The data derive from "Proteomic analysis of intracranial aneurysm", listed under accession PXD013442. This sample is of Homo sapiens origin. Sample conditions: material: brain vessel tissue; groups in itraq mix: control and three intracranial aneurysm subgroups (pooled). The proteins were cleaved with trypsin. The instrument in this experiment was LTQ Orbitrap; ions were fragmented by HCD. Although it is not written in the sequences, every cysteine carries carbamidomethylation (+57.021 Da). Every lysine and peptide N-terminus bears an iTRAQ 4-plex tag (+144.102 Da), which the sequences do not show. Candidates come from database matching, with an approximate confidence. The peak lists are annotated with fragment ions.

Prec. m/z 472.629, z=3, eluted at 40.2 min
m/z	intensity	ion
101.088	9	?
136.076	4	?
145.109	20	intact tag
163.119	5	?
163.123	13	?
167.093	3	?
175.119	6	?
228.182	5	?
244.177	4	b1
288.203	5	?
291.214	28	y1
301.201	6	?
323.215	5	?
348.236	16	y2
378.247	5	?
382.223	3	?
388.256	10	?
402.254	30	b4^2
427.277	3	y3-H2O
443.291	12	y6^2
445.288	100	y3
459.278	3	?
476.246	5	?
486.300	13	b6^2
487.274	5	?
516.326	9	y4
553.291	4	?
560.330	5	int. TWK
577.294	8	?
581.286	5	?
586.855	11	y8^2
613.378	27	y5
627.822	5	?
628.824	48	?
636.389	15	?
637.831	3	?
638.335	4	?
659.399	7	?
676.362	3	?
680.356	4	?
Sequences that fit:
#1 VTWKPAPGK (99%)
Formula: C59[13C]9H110N15[15N]3O14
Matched intensity: 59%
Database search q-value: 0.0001
Source protein: Collagen alpha-1(XII) chain (COL12A1, Q99715)
Residues: 1014-1022
Observed mass: 1414.865 Da